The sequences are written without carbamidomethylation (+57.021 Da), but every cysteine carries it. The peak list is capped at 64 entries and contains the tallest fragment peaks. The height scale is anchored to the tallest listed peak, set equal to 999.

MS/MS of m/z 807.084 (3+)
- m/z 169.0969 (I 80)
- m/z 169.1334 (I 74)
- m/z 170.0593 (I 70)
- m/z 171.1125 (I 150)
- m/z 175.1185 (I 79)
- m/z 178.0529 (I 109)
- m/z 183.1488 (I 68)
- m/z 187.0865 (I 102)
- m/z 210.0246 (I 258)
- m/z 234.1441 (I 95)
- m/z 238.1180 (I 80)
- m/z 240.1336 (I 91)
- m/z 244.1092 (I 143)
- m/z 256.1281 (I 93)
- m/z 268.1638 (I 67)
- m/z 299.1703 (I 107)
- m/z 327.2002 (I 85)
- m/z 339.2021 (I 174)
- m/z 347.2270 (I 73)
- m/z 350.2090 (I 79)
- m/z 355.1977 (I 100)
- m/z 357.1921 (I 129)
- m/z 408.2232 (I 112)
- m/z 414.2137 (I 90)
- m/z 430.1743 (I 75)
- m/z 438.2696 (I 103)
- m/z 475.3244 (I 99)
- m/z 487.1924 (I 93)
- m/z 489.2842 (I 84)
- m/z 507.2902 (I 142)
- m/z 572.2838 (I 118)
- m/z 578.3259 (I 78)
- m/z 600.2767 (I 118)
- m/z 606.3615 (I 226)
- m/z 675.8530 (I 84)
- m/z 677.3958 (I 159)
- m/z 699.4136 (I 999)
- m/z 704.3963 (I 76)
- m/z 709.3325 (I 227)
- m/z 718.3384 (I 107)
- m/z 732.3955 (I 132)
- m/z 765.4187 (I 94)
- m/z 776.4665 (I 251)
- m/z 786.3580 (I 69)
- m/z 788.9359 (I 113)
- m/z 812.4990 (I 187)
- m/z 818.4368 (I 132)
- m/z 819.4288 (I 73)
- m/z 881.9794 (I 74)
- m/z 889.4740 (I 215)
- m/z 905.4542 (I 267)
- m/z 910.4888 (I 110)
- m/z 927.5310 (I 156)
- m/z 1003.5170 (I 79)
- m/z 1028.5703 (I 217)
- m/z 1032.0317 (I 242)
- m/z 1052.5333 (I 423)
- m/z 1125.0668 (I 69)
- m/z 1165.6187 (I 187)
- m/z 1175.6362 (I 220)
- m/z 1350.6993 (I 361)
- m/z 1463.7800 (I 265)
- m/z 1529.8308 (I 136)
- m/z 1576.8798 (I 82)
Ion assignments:
234.1441,y2
347.2270,y3
475.3244,y4
704.3963,y6
818.4368,y7
889.4740,y8
1052.5333,y9
1165.6187,y10
1350.6993,y12
675.8530,y12²⁺
1463.7800,y13
732.3955,y13²⁺
1576.8798,y14
788.9359,y14²⁺
881.9794,y15²⁺
910.4888,y16²⁺
1003.5170,y18²⁺
1032.0317,y19²⁺
1125.0668,y20²⁺
171.1125,b2
357.1921,b3
414.2137,b4
600.2767,b6
572.2838,a6
299.1703,internal LGQ
430.1743,internal WGGE
ID: GLWGGEGWILGQIYANNDKLSK - secure
Calculated mass: 2418.2332 Da; Share of listed intensity explained: 39%; Bonds covered: 16 of 21; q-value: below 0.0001; From protein: Large ribosomal subunit protein bL28m (MRPL28, Q13084); Location: 78-99; Neutral mass: 2418.230 Da

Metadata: Species in the dataset: Homo sapiens and Mus musculus. Proteins were digested with trypsin. The peptides were measured on Q Exactive.